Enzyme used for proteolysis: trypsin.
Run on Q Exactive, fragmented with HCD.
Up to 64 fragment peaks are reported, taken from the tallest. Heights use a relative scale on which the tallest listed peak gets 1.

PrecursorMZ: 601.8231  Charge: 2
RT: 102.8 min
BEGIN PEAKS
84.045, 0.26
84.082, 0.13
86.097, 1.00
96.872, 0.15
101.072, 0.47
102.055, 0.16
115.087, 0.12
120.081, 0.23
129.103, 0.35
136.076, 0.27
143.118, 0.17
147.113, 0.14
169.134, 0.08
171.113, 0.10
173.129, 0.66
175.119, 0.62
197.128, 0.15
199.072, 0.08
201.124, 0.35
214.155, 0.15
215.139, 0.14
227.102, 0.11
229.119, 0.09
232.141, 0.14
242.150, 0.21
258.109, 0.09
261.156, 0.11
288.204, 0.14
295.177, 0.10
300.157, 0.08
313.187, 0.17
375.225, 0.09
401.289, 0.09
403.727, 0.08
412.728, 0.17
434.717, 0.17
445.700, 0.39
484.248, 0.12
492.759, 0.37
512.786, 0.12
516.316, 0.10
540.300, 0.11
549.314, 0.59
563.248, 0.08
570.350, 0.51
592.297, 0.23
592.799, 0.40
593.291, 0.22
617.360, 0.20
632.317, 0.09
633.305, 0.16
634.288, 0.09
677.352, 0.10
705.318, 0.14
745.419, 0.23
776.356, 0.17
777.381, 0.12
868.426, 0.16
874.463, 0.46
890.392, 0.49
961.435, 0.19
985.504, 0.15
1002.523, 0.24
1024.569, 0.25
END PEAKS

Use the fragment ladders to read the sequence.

For precursor m/z 601.8231 and charge 2+: neutral mass 1201.632 Da.

y ladder from the C-terminus, baseline water + proton = 19.018:
y1 175.119: +156.101 = R
y2 288.204: +113.085 = L/I
y3 401.289: +113.085 = L/I
y4 516.316: +115.027 = D
y5 617.360: +101.044 = T
y6 745.419: +128.059 = Q
y7 874.463: +129.044 = E
y8 1002.523: +128.060 = Q
The gap from the last y ion to the whole peptide (MH+) is 200.12, which corresponds to a gap that could be L/I + S, or T + V

So far the sequence reads {200.12}QEQTDLLR, with masses in place of the unread parts. I and L are not distinguished.

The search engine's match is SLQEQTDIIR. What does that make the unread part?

SL weighs 200.116, for the gap of 200.12.
Calculated mass 1201.630 Da; observed 1201.632 Da.

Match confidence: high, 99%
Matched peaks:
84.045	immonium E-H2O
86.097	immonium L/I
101.072	immonium Q
102.055	immonium E
173.129	a2
175.119	y1
201.124	b2
288.204	y2
401.289	y3
492.759	y8-H2O++
516.316	y4
617.360	y5
745.419	y6
874.463	y7
985.504	y8-NH3
1002.523	y8